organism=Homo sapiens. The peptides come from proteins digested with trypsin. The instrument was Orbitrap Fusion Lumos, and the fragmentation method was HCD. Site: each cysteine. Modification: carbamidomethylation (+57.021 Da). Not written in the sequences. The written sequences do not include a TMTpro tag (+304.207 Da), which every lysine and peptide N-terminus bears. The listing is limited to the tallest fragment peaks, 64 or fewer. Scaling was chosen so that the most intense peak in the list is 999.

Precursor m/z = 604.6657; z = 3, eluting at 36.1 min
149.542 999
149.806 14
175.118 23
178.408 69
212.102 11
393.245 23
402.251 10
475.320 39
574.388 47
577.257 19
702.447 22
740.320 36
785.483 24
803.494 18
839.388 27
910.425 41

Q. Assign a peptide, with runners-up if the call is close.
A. LGVQTVAVYSEADR
Certainty: 99%

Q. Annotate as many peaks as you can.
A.
mz,ion
574.388,b3
910.425,y8
475.320,b2
740.320,y6
839.388,y7
785.483,b5-H2O
175.118,y1
702.447,b4
577.257,y5
803.494,b5

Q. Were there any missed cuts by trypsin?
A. None.